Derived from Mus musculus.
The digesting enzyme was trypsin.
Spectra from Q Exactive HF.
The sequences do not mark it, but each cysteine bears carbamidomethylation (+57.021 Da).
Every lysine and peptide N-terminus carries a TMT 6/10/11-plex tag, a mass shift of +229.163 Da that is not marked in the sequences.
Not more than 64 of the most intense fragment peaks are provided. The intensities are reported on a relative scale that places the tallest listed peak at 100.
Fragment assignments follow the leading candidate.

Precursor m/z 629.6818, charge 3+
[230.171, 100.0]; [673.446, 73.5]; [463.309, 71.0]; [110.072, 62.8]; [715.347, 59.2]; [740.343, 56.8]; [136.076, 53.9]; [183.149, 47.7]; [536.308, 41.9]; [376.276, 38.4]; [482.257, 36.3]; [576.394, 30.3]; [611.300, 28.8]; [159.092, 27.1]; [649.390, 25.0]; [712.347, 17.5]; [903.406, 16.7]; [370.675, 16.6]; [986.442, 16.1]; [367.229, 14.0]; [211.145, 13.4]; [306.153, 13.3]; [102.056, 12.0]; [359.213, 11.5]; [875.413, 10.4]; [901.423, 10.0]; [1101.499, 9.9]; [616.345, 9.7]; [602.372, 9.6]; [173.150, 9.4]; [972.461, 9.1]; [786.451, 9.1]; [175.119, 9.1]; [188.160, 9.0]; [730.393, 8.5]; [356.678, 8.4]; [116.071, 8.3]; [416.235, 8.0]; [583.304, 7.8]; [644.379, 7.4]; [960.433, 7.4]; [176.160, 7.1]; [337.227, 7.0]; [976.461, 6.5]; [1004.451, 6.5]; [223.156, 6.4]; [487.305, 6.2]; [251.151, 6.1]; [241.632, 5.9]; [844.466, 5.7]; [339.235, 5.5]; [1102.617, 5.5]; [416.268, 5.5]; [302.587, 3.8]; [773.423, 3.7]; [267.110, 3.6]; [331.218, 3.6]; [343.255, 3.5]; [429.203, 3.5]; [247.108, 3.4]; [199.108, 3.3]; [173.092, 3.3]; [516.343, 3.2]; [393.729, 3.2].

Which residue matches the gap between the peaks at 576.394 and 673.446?
Gap 97.052: proline (P), residue mass 97.053.

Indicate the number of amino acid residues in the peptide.
Its length is 12 residues.

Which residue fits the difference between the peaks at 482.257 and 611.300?
The spacing comes out at 129.043. That corresponds to glutamate (E), residue mass 129.043.

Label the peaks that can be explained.
102.056: imm E, 110.072: imm H, 136.076: imm Y, 183.149: internal PL-CO, 199.108: internal TP, 211.145: internal PL, 223.156: y2-H2O++, 230.171: cleaved tag, 241.632: b2++, 306.153: b3++, 337.227: y4++, 339.235: a1, 367.229: b1, 370.675: b4++, 376.276: y1, 463.309: y2, 482.257: b2, 576.394: y3, 583.304: a3, 611.300: b3, 673.446: y4, 712.347: a4, 740.343: b4, 875.413: a5, 903.406: b5, 976.461: a6, 986.442: b6-H2O, 1004.451: b6, 1101.499: b7

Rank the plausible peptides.
HDEEYTPLPLSK (confidence 0.99)
Likely interfering peptide: EGPSDWAEHLCK (3+, m/z 629.66): 416.235: b2, 536.308: y2, 649.390: y3, 715.347: b5, 786.451: y4, 901.423: b6, 972.461: b7